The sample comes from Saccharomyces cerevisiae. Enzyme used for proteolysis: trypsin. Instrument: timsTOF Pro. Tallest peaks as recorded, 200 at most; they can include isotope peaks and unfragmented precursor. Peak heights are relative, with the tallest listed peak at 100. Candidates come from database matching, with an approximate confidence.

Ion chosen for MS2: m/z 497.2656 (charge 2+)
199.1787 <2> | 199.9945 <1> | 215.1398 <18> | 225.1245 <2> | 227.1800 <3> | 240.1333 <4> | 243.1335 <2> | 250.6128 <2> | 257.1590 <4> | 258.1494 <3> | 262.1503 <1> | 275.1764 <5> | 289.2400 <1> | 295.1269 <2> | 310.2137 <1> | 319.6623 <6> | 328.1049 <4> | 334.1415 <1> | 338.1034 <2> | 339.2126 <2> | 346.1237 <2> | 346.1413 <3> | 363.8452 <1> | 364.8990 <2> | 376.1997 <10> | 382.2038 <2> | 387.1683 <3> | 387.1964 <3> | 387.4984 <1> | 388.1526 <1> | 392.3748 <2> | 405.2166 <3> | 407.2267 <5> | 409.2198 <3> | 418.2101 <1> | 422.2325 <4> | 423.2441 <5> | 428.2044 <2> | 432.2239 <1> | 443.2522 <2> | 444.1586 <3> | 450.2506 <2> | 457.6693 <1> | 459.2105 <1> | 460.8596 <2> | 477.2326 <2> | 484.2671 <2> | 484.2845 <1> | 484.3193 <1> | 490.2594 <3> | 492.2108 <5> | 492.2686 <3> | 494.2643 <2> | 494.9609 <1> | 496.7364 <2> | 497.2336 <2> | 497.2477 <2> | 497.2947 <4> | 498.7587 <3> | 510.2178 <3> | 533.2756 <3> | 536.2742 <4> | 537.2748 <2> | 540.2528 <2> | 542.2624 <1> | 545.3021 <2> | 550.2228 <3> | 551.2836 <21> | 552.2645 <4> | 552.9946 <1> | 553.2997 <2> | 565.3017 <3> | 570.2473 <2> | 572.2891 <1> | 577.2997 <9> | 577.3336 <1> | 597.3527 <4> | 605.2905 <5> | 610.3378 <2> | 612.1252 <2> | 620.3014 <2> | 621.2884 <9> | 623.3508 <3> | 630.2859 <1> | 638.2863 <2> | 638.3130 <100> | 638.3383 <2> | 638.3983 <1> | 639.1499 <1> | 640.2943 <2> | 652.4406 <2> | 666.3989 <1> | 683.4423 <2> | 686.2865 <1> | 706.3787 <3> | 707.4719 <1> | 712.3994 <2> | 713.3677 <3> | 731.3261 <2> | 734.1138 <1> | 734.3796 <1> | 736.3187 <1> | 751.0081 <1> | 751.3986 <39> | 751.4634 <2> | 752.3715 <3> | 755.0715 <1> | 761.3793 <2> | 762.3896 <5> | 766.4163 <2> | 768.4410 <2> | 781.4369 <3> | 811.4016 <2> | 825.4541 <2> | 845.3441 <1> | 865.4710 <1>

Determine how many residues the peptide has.
The peptide is 8 residues long.

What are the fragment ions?
275.1764: y2 | 422.2325: y3 | 551.2836: y4 | 638.3130: y5 | 319.6623: y5(2+) | 751.3986: y6 | 376.1997: y6(2+) | 243.1335: b2 | 443.2522: b4 | 572.2891: b5 | 257.1590: y2-18 | 258.1494: y2-17 | 405.2166: y3-17 | 533.2756: y4-18 | 620.3014: y5-18 | 621.2884: y5-17 | 734.3796: y6-17 | 225.1245: b2-18 | 215.1398: a2 | 477.2326: internal-ISEF | 492.2108: internal-SEFQ

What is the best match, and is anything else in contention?
ELISEFQK (high)

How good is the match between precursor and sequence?
The theoretical m/z is 497.2662, which gives an error of -1.2 ppm.

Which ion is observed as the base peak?
The signal at m/z 638.3130 corresponds to y5, namely the last 5 residues (SEFQK), charge 1+.

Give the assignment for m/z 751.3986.
The m/z 751.3986 peak is y6, meaning the last 6 residues (ISEFQK), charge 1+.

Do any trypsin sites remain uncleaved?
The peptide contains none.